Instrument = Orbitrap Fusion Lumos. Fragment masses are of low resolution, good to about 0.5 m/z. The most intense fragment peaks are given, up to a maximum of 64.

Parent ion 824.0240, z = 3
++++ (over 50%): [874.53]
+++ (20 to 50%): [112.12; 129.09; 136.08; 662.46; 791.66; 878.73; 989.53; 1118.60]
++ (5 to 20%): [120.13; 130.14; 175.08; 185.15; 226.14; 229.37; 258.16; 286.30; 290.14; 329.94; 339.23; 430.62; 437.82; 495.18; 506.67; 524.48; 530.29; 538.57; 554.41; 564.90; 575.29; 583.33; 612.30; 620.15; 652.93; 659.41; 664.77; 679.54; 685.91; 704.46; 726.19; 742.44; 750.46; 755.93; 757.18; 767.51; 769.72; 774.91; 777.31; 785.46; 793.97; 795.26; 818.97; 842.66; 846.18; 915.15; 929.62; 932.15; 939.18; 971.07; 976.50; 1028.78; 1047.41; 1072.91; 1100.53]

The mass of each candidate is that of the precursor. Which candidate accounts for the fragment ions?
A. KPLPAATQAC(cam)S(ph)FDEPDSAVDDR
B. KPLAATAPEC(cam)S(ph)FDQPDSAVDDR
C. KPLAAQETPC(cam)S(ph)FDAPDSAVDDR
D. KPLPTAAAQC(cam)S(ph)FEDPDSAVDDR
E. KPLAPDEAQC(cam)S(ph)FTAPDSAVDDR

Answer: D

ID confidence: confident, 98%
Matched peaks: 120.13: immonium F, 175.08: y1, 226.14: b2, 290.14: y2, 339.23: b3, 437.82: y8 2+, 554.41: b11-H3PO4 2+, 575.29: y5, 662.46: y6, 679.54: b7, 750.46: b8, 777.31: y7, 791.66: precursor-H3PO4 3+, 874.53: y8, 878.73: b9, 932.15: y16 2+, 989.53: y9, 1100.53: y10-H2O, 1118.60: y10